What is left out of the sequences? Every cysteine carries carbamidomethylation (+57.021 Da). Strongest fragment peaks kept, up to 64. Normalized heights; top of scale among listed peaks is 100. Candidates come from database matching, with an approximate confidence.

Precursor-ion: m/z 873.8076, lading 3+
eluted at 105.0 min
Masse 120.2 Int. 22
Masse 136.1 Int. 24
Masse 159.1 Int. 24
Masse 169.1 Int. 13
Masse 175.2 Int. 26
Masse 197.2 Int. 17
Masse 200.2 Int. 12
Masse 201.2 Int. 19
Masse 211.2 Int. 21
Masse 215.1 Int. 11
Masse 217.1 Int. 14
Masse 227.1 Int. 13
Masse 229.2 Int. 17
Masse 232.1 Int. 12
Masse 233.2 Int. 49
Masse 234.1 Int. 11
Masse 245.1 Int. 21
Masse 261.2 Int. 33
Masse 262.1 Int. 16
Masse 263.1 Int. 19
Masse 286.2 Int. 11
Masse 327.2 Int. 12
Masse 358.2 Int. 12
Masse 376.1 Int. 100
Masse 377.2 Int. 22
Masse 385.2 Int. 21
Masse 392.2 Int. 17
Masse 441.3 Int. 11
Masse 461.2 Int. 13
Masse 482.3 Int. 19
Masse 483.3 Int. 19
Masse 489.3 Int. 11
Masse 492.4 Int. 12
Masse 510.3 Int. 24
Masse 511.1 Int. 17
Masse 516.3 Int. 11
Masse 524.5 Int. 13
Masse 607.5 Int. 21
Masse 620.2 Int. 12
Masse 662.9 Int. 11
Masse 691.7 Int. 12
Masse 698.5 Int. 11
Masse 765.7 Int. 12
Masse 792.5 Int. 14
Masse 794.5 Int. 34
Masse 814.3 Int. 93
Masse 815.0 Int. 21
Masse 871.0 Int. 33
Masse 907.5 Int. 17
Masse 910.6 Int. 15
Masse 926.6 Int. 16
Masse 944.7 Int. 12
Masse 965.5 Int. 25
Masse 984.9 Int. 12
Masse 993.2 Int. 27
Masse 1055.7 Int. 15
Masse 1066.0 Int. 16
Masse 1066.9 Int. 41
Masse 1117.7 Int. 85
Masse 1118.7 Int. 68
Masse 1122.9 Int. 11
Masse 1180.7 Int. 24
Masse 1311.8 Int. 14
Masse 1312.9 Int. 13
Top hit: IFDLFDELPFAGHPIIGAAAVLHR (prob. 0.99)
Modified residues: none
Theoretical neutral mass: 2618.4009 Da
Mass error: +0.0 ppm
Matched intensity: 47%
Bonds covered: 11 of 23
Protein match: Phenazine biosynthesis protein PhzF (MSMEI_6598, I7GGP2)
Position in protein: 63-86
Organism: Mycolicibacterium smegmatis
Stretches of unproven order: I1-F2, F5-E7, F10-A11, G12-H13, P14-I15, G17-H23
Peak identities: 175.2 [y1] | 233.2 [a2] | 261.2 [b2] | 358.2 [b3-H2O] | 376.1 [b3] | 377.2 [b3 isotope] | 489.3 [b4] | 765.7 [y15 2+] | 794.5 [y8] | 814.3 [y16 2+] | 871.0 [y17 2+] | 907.5 [y9] | 965.5 [a8] | 1066.0 [y20 2+] | 1117.7 [y11] | 1118.7 [y11 isotope] | 1122.9 [y21 2+] | 1311.8 [y13] | 1312.9 [y13 isotope]

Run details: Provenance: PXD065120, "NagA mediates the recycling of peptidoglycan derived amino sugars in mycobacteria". The sample was prepared from Mycolicibacterium smegmatis. Whole-cell proteomics of Mycobacterium smegmatis wild type and a nagA deletion mutant grown in 7H9 medium to mid-exponential phase. The study asks how loss of the GlcNAc-6-P deacetylase NagA changes cell wall related protein abundance. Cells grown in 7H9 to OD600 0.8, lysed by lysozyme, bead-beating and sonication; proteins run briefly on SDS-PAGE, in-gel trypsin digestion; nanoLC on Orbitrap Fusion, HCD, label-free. Enzymatic digestion was performed using trypsin. Mass spectrometer used: Orbitrap Fusion. The fragment scans are low resolution (about ±0.5 m/z).